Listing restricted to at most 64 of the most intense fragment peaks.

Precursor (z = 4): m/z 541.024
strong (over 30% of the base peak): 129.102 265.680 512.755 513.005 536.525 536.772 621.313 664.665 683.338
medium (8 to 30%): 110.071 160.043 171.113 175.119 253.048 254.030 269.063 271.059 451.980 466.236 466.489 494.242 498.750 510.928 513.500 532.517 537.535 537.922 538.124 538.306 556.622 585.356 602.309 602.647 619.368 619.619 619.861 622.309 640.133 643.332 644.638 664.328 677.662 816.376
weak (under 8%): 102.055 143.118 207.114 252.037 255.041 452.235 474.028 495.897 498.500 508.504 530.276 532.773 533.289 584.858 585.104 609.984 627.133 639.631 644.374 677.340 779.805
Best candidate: LGEGHHRVQENQMDKARR (confidence 90%)
Elemental formula: C87H145N35O28S | Intensity explained: 54% | Cleavages seen: 7 of 17 | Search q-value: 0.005 | Protein: Secretogranin-1 (CHGB, P05060) | Taxon: Homo sapiens | Observed mass: 2160.067 Da | Order taken from the database: H6-D14, K15-R17
Peak labels: 102.055 -> Imm-E, 110.071 -> Imm-H, 143.118 -> a2, 171.113 -> b2, 175.119 -> y1, 265.680 -> y4^2+, 466.236 -> y15^4+, 466.489 -> y15^4+ isotope, 498.500 -> y16^4+, 498.750 -> y16^4+ isotope, 512.755 -> y17^4+, 513.005 -> y17^4+ isotope, 536.525 -> precursor-H2O^4+, 536.772 -> precursor-NH3^4+, 556.622 -> y13^3+, 602.309 -> y14^3+, 602.647 -> y14^3+ isotope, 621.313 -> y15^3+, 664.328 -> y16^3+, 664.665 -> y16^3+ isotope, 683.338 -> y17^3+, 816.376 -> b14^2+

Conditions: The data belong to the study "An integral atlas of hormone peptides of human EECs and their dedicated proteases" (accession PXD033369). The biological source of the sample is Homo sapiens. Recorded for this sample: genotype: CPE knockout. These peptides were analyzed without prior protease digestion. Acquired on Orbitrap Exploris 480.